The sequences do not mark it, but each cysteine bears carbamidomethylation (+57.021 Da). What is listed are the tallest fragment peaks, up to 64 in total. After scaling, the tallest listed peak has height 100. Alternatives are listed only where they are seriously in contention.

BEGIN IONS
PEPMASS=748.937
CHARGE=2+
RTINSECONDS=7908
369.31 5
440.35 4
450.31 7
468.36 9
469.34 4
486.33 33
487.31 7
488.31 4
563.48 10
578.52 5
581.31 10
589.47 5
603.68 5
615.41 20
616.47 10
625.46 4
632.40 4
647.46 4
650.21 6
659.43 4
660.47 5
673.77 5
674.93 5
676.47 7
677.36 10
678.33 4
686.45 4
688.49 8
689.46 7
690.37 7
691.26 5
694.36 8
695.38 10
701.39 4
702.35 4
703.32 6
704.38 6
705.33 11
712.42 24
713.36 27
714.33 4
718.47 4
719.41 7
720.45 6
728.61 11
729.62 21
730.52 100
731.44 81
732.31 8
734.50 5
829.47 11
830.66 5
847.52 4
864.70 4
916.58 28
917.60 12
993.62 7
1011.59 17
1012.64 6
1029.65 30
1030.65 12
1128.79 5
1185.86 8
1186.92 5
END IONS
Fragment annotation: y4 = 486.33, y5 +E = 615.41, y6 +L = 728.61, y7 +T = 829.47, y8 +S = 916.58, y9 +L = 1029.65, y10 +V = 1128.79, y11 +G = 1185.86, b4 = 369.31, b5 +V = 468.36, b6 +L = 581.31, b10 = 1011.59, b5-H2O = 450.31, b6-H2O = 563.48, b10-H2O = 993.62, a5 = 440.35, y4 13C = 487.31, y5 13C = 616.47, y7 13C = 830.66, y8 13C = 917.60, y9 13C = 1030.65, y11 13C = 1186.92
Hits:
1. TPLGVLSTLEPLTR, firm, 99%
Modified residues: none
Molecular formula: C67H117N17O21
Theoretical neutral mass: 1495.8610 Da

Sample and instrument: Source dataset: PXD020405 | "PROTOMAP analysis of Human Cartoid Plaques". Sample source (organism): Homo sapiens. The sample: material: carotid atherosclerotic plaque tissue; clinical group: carotid atherosclerosis; method: SDS-PAGE in-gel tryptic digest, label-free LC-MS/MS; fraction: gel band 8. Digestion: trypsin. Dissociation method: CID. Fragment masses are of low resolution, good to about 0.5 m/z.